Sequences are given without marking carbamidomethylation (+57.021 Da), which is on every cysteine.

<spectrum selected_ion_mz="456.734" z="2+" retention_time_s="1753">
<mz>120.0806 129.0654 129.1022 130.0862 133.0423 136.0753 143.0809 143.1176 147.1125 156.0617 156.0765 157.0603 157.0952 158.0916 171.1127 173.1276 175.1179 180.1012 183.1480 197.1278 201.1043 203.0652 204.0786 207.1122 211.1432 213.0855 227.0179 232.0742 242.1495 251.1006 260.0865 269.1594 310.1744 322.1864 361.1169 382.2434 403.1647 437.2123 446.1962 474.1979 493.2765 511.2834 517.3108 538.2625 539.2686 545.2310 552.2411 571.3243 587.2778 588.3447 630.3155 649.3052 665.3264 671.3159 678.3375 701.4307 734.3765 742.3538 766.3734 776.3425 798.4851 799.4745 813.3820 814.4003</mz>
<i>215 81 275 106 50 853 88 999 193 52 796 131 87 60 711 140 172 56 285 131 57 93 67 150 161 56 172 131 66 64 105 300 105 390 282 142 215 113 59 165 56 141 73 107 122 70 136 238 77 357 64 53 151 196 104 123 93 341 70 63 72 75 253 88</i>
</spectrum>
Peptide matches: {"VAACELLH": "near certain, 99%"}
Modified residues: only the fixed ones | Chemical formula: C39H65N11O12S | Monoisotopic mass: 911.4535 Da | From protein: DNA-dependent protein kinase catalytic subunit (PRKDC, P78527) | Location: 928-935 | Taxon: Homo sapiens | Termini: one end was not made by the enzyme
Annotated peaks: 133.0423 C(cam) immonium | 143.1176 a2 | 156.0765 y1 | 171.1127 b2 | 242.1495 b3 | 269.1594 y2 | 361.1169 internal ACE | 382.2434 y3 | 403.1647 internal CEL | 474.1979 internal ACEL | 493.2765 y4-H2O | 511.2834 y4 | 671.3159 y5 | 742.3538 y6 | 813.3820 y7

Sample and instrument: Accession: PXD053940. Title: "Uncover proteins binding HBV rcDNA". In terms of species, the sample is from Homo sapiens. Conditions of this sample: strain: HepG2-NTCP-K7; material: cell extract; time: 5 min; extract: streptavidin bead pull-down, urea elution. Digestion was done with trypsin. Peptides were fragmented with HCD and the spectra were recorded on Orbitrap Exploris 480.